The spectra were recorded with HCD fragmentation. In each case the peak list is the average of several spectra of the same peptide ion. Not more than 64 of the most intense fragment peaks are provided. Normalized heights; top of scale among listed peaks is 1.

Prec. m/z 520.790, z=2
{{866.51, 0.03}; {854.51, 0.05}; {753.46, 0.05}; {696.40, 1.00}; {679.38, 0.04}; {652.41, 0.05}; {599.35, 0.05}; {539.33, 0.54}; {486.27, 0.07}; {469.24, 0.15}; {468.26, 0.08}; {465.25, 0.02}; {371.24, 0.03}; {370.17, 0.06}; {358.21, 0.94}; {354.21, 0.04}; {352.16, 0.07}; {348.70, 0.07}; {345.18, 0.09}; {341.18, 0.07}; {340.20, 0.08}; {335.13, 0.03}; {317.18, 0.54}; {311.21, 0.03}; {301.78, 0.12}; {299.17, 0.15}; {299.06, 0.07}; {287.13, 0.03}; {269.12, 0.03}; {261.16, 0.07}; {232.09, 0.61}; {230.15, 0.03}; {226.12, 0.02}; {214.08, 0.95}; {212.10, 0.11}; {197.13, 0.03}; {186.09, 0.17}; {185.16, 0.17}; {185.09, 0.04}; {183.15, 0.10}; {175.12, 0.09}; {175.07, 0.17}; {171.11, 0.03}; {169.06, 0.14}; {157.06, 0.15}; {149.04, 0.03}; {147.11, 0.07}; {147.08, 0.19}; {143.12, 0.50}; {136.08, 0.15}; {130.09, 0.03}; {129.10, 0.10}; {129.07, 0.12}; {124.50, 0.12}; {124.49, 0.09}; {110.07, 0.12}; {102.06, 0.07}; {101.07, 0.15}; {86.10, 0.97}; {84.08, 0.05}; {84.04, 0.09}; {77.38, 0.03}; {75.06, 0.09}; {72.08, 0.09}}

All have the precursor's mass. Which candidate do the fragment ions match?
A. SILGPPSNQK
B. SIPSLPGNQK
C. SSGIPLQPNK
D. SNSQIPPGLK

Best fit: C
Looking at matched b and y ions, we get 2 for A, 1 for B, 11 for C and 1 for D.

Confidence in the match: 99%
Identified fragments: 147.11 is y1, 261.16 is y2, 358.21 is y3, 486.27 is y4, 599.35 is y5, 696.40 is y6, 348.70 is y6^2+, 866.51 is y8, 175.07 is b2, 232.09 is b3, 345.18 is b4, 129.10 is y1-H2O, 130.09 is y1-NH3, 340.20 is y3-H2O, 341.18 is y3-NH3, 468.26 is y4-H2O, 469.24 is y4-NH3, 679.38 is y6-NH3, 157.06 is b2-H2O, 214.08 is b3-H2O, 147.08 is a2, 317.18 is a4, 143.12 is internal-GI-CO, 171.11 is internal-GI, 212.10 is internal-PN, 226.12 is internal-QP, 84.04 is Q-NH3 immonium, 84.08 is K-NH3 immonium, 86.10 is L/I immonium, 101.07 is Q immonium